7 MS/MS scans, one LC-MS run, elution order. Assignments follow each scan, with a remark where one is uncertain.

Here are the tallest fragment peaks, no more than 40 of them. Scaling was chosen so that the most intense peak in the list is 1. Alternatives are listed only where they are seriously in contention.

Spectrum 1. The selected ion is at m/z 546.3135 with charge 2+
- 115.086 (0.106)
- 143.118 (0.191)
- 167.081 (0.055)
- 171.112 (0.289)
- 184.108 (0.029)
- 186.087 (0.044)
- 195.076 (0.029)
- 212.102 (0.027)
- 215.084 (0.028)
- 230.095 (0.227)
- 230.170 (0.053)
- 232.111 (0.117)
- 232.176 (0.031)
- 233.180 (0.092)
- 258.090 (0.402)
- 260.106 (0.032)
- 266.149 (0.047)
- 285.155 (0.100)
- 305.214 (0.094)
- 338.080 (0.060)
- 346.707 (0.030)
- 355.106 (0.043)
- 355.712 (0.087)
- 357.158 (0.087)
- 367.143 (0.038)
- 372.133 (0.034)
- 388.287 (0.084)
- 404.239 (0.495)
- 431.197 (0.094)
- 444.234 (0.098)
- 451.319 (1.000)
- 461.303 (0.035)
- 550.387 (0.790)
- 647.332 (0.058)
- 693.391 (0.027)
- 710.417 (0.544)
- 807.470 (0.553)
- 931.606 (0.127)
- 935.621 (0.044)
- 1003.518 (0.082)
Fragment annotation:
451.32  y(1)
550.39  y(2)
710.42  y(3)
807.47  y(4)
404.24  y(4)^2
171.11  b(2)
285.16  b(3)
693.39  y(3)-NH3
143.12  a(2)
184.11  internal NP-CO
186.09  internal AN
212.10  internal NP
230.10  internal PC(cam)-CO
232.11  internal C(cam)V-CO
258.09  internal PC(cam)
260.11  internal C(cam)V
357.16  internal PC(cam)V
372.13  internal NPC(cam)
305.21  intact tag
Top candidate: VANPC(cam)VK(tmtpro) (confidence 98%)
Modifications: carbamidomethylation on C5 and a TMTpro tag on K7 | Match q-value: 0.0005 | Precursor neutral mass: 1090.612 Da

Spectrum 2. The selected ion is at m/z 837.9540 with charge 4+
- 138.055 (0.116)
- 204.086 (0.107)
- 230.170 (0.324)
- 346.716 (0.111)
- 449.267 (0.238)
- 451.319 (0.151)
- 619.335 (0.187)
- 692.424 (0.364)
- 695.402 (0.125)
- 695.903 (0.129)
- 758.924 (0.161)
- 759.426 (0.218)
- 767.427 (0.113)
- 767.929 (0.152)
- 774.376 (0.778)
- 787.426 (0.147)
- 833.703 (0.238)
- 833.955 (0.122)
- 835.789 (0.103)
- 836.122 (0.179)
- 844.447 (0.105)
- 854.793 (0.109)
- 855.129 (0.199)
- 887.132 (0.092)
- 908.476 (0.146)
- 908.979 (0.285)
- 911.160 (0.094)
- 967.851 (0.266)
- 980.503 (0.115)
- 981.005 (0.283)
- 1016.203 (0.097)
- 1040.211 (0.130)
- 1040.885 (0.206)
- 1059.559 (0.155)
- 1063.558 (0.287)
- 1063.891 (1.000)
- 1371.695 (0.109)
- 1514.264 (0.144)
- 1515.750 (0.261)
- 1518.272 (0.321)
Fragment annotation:
451.32  y(1)
692.42  y(4)
346.72  y(4)^2
758.92  y(13)^2
908.48  y(16)^2
980.50  y(18)^2
835.79  y(20)^3
854.79  y(21)^3
449.27  b(2)
619.34  b(4)
787.43  b(6)
844.45  b(7)
695.40  b(9)^2
767.43  b(11)^2
981.01  b(16)^2
759.43  a(6)
833.70  parent-NH3^4
695.90  b(9)^2 iso1
767.93  b(11)^2 iso1
833.96  parent-NH3^4 iso1
836.12  y(20)^3 iso1
855.13  y(21)^3 iso1
908.98  y(16)^2 iso1
Top candidate: (tmtpro)-GSP(ox)GPAGP(ox)K(tmtpro)GSP(ox)GEAGRP(ox)GEAGLP(ox)GAK(tmtpro) (confidence 40%)
Precursor neutral mass: 3347.787 Da

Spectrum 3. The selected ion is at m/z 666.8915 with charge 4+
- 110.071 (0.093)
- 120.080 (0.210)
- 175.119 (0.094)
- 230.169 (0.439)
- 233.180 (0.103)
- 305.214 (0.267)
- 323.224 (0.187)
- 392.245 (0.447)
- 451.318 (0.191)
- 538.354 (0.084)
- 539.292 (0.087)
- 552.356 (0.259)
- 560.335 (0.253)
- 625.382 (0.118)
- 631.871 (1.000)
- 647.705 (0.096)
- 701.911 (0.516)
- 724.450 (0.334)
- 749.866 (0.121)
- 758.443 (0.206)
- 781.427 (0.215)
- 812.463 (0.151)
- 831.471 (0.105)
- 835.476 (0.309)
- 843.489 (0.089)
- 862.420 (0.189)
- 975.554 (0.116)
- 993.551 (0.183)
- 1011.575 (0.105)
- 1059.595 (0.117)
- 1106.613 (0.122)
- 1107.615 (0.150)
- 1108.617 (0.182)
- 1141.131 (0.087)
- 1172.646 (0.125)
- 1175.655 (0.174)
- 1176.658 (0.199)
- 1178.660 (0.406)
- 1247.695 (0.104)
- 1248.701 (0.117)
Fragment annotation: -
Top candidate: none found
Precursor neutral mass: 2663.537 Da

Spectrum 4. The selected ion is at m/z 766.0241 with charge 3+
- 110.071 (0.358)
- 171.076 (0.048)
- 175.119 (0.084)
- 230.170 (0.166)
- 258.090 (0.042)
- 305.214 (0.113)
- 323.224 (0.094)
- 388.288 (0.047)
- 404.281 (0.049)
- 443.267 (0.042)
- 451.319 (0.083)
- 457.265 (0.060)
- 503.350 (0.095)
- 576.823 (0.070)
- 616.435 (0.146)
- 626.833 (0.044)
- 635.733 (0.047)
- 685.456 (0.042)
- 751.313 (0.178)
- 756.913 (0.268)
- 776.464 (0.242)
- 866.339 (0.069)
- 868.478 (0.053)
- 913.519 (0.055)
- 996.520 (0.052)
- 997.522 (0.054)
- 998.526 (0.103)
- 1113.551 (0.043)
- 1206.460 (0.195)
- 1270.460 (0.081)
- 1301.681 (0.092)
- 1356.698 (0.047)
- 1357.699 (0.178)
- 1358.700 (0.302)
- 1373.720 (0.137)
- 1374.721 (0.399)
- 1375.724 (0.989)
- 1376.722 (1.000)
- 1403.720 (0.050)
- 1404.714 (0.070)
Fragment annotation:
175.12  y(1)
751.31  y(7)
866.34  y(8)
1270.46  y(11)
635.73  y(11)^2
404.28  b(1)
503.35  b(2)
616.44  b(3)
776.46  b(4)
913.52  b(5)
457.27  b(5)^2
1206.46  y(11)-CH4SO
110.07  imm H
305.21  intact tag
Top candidate: (tmtpro)-VVIC(cam)HLPC(cam)M(ox)N(deam)GGQC(cam)SSR (confidence 60%)
Precursor neutral mass: 2295.050 Da

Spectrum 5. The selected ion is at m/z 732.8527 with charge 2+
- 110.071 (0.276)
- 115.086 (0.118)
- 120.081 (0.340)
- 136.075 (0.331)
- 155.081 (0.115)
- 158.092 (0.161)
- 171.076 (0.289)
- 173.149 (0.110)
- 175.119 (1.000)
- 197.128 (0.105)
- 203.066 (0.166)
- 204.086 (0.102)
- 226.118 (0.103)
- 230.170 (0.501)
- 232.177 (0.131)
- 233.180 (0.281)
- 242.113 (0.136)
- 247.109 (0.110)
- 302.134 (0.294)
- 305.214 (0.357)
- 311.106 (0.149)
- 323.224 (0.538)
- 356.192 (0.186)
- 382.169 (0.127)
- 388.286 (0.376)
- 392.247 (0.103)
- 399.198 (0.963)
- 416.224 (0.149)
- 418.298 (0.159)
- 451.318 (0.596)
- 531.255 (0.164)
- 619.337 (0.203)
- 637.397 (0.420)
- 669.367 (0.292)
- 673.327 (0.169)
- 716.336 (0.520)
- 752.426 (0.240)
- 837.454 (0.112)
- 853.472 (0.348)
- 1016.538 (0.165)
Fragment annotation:
451.32  y(1)
637.40  y(2)
752.43  y(3)
853.47  y(4)
1016.54  y(5)
203.07  b(2)
302.13  b(3)
136.08  imm Y
305.21  intact tag
Top candidate: SDVM(ox)YTDWK(tmtpro) (confidence 99%)
Modifications: oxidation on M4 and a TMTpro tag on K9 | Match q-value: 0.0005 | Precursor neutral mass: 1463.691 Da

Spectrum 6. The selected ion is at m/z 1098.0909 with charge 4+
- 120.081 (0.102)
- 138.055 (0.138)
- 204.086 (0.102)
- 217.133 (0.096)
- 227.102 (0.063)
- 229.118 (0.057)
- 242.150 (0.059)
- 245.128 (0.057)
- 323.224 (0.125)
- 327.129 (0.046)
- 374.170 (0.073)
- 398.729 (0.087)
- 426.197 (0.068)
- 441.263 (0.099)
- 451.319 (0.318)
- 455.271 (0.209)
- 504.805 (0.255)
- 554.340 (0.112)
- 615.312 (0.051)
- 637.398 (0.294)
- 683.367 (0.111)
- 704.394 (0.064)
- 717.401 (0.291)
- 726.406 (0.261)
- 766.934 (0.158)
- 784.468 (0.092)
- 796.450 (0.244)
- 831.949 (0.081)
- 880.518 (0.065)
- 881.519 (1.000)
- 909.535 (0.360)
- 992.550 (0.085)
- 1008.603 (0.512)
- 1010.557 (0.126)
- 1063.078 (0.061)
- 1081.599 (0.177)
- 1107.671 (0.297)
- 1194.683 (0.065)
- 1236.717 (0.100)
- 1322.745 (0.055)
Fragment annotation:
451.32  y(1)
637.40  y(2)
784.47  y(3)
881.52  y(4)
441.26  y(4)^2
1010.56  y(5)
1081.60  y(6)
1194.68  y(7)
1322.75  y(8)
683.37  b(3)
796.45  b(4)
909.54  b(5)
1008.60  b(6)
1107.67  b(7)
1236.72  b(8)
992.55  y(5)-H2O
217.13  internal PF-CO
227.10  internal PE
229.12  internal VE
242.15  internal QL
245.13  internal PF
374.17  internal PEF
615.31  internal PEFLQ
120.08  imm F
Top candidate: (tmtpro)-SYQLLVVENTVEVAQFINNNPEFLQLAEPFWK(tmtpro) as its M+1 isotope (confidence 85%)
Modifications: a TMTpro tag on the N-terminus and a TMTpro tag on K32 | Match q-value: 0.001 | Precursor neutral mass: 4388.334 Da (M+1 peak)

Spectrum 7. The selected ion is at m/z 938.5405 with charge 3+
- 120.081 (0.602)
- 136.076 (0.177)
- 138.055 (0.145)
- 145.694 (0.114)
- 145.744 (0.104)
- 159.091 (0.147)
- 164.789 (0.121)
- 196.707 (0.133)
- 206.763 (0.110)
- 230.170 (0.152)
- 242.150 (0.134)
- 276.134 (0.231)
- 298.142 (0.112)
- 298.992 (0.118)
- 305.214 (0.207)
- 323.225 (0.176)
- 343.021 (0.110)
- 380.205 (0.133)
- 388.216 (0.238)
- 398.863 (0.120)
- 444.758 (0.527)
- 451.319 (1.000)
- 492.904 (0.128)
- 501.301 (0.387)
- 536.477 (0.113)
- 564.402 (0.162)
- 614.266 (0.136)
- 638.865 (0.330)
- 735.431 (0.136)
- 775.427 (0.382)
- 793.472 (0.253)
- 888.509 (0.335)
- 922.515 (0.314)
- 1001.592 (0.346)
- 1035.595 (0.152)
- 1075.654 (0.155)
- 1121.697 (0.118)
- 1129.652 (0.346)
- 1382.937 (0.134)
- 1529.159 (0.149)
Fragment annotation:
451.32  y(1)
564.40  y(2)
793.47  y(4)
922.52  y(5)
1035.60  y(6)
775.43  b(4)
888.51  b(5)
1001.59  b(6)
1129.65  b(7)
242.15  internal LQ
276.13  internal QF
120.08  imm F
305.21  intact tag
Top candidate: (tmtpro)-NLQDLLQFIFQLIEDNIK(tmtpro) as its M+1 isotope (confidence 98%)
Modifications: a TMTpro tag on the N-terminus and a TMTpro tag on K18 | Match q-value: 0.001 | Precursor neutral mass: 2812.600 Da (M+1 peak)

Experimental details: Sample origin: Homo sapiens. The digesting enzyme was trypsin. Mass spectrometer Orbitrap Exploris 480, fragmentation HCD.